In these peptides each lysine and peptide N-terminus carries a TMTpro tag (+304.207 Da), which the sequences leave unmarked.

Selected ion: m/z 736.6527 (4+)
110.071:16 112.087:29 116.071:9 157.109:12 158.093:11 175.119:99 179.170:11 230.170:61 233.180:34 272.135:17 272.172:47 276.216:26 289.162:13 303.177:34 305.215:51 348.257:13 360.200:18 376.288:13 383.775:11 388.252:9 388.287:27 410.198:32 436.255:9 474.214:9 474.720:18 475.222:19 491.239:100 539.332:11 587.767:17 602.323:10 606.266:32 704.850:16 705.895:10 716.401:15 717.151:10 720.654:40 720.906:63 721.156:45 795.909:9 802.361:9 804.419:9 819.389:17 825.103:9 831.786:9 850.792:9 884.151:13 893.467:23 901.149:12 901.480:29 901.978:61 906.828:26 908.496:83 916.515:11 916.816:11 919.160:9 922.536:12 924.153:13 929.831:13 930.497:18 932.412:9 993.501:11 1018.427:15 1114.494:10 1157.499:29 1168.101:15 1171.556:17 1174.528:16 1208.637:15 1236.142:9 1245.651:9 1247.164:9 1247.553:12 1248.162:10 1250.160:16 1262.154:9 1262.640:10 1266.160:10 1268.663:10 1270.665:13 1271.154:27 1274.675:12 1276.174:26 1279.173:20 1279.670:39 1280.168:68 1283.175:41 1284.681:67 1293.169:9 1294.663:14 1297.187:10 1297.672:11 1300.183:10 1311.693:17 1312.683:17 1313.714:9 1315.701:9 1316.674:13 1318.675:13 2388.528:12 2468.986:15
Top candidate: M(ox)KQEPVKPEEGRDMANR (firm, 99%)
Mods: oxidation on M1; Calculated monoisotopic mass: 2942.5888 Da; Error: -2.4 ppm; Share of listed intensity explained: 37%; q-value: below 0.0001; From protein: Transforming protein RhoA (RHOA, P61586); Protein positions: 134-150; Observed mass: 2942.582 Da; Stretches of unproven order: M1-E4, P5-K7, P8-E9, G11-R12
What each peak is: 112.087 R-NH3 immonium, 157.109 y1-H2O, 158.093 y1-NH3, 175.119 y1, 272.135 y2-NH3, 289.162 y2, 305.215 tag ion, 360.200 y3, 410.198 y7(2+), 474.214 y4-NH3, 474.720 y8(2+), 475.222 y8(2+) isotope, 491.239 y4, 587.767 y10(2+), 606.266 y5, 720.654 precursor-CH4SO(4+), 720.906 precursor-CH4SO(4+) isotope, 721.156 precursor-CH4SO(4+) 2nd isotope, 802.361 y7-NH3, 819.389 y7, 893.467 y13-NH3(2+), 901.978 y13(2+), 1157.499 y10-NH3, 1174.528 y10

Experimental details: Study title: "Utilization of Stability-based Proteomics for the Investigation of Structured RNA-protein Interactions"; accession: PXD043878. Sample origin: Homo sapiens. The sample: strain: LNCaP; material: nuclear lysate. Enzyme used for proteolysis: trypsin. Which instrument and fragmentation? Orbitrap Exploris 480 and HCD.